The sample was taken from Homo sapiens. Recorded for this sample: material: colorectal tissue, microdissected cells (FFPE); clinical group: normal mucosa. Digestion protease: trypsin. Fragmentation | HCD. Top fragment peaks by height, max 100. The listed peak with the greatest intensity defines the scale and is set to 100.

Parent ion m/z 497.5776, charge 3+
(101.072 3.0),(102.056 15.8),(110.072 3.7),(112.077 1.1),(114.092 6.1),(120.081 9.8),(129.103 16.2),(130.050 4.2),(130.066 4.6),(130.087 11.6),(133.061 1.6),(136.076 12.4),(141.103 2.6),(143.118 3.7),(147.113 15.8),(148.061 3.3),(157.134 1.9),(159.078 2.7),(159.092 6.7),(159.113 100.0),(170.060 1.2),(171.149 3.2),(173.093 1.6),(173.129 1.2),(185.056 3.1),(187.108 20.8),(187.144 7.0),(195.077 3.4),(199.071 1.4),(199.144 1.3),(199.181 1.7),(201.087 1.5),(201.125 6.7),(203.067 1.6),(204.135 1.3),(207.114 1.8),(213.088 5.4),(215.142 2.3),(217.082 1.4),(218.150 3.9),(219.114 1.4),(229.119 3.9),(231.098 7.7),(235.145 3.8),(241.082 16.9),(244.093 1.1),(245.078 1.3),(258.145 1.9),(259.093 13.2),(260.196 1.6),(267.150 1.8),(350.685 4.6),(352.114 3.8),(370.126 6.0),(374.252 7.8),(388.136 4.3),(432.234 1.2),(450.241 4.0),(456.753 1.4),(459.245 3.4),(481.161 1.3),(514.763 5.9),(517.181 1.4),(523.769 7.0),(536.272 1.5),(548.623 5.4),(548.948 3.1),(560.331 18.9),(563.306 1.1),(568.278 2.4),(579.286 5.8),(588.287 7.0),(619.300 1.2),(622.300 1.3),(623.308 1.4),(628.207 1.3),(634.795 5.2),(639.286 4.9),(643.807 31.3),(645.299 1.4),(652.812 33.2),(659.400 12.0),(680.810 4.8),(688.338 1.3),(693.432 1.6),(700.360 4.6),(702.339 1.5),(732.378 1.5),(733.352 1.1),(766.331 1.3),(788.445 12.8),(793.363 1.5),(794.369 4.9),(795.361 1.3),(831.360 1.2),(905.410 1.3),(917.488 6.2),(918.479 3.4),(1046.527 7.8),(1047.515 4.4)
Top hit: SVEEEEQ[Deamidated]VWRAK
Match confidence: high, 99%
Modified residues: deamidation on Q7 | Formula: C64H99N17O24 | Theoretical neutral mass: 1489.7049 Da | Cleavages seen: 11 of 11 | Protein: Ribosome-binding protein 1 (RRBP1, Q9P2E9) | Position in protein: 1148-1159 | Protein's organism: Homo sapiens | Observed mass: 1489.711 Da | Order not fixed by the main ion series: none
Peak assignments: [(147.113, "y1"), (218.150, "y2"), (374.252, "y3"), (560.331, "y4"), (659.400, "y5"), (788.445, "y6"), (917.488, "y7"), (459.245, "y7++"), (1046.527, "y8"), (523.769, "y8++"), (588.287, "y9++"), (652.812, "y10++"), (702.339, "y11++"), (187.108, "b2"), (129.103, "y1-H2O"), (130.087, "y1-NH3"), (201.125, "y2-NH3"), (450.241, "y7-H2O++"), (514.763, "y8-H2O++"), (579.286, "y9-H2O++"), (643.807, "y10-H2O++"), (159.113, "a2"), (229.119, "int. VE"), (231.098, "int. EE-CO"), (241.082, "int. EE-H2O"), (259.093, "int. EE"), (370.126, "int. EEE-H2O"), (388.136, "int. EEE"), (517.181, "int. EEEE"), (102.056, "E immonium"), (159.092, "W immonium")]